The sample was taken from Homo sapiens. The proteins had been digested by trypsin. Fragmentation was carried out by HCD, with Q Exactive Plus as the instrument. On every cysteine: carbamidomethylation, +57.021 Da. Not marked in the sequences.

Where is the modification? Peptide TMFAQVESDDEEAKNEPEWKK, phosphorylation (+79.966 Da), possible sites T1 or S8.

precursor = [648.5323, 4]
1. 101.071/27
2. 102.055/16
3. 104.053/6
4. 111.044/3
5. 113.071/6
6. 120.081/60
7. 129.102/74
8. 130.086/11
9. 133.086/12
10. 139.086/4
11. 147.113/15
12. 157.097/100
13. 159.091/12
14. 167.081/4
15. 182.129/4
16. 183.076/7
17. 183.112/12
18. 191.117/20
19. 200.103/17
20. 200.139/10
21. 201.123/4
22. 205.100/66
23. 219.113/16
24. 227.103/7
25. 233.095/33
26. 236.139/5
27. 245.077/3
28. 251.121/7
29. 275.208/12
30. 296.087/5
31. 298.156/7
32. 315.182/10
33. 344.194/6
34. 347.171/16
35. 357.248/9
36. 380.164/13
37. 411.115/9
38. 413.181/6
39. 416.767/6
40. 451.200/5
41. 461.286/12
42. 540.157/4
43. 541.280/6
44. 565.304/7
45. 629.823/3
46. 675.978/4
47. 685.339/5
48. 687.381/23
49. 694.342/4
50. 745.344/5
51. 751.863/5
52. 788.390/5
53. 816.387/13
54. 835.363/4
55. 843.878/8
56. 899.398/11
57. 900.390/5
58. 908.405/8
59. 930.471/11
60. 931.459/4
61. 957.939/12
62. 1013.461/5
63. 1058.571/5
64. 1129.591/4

The modification is located at S8, i.e. TMFAQVES[Phospho]DDEEAKNEPEWKK. Evidence: b2 at 233.095, b3 at 380.164 and b4 at 451.200. Fits S8. Does not fit T1.

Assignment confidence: 99%
Fragment assignments:
- 101.071: immonium Q
- 102.055: immonium E
- 104.053: immonium M
- 120.081: immonium F
- 129.102: y1-H2O
- 130.086: y1-NH3
- 147.113: y1
- 159.091: immonium W
- 191.117: FA-CO internal
- 200.103: AQ internal
- 200.139: AK internal
- 205.100: a2
- 219.113: FA internal
- 227.103: EP internal
- 233.095: b2
- 245.077: DE internal
- 275.208: y2
- 315.182: WK internal
- 344.194: y5++
- 347.171: FAQ internal
- 380.164: b3
- 413.181: PEW internal
- 451.200: b4
- 461.286: y3
- 541.280: PEWK internal
- 565.304: y9++
- 629.823: y10++
- 685.339: y11-H2O++
- 687.381: y5
- 694.342: y11++
- 751.863: y12++
- 843.878: y14-H3PO4++
- 908.405: y15-H3PO4++
- 930.471: y7
- 957.939: y16-H3PO4++
- 1058.571: y8
- 1129.591: y9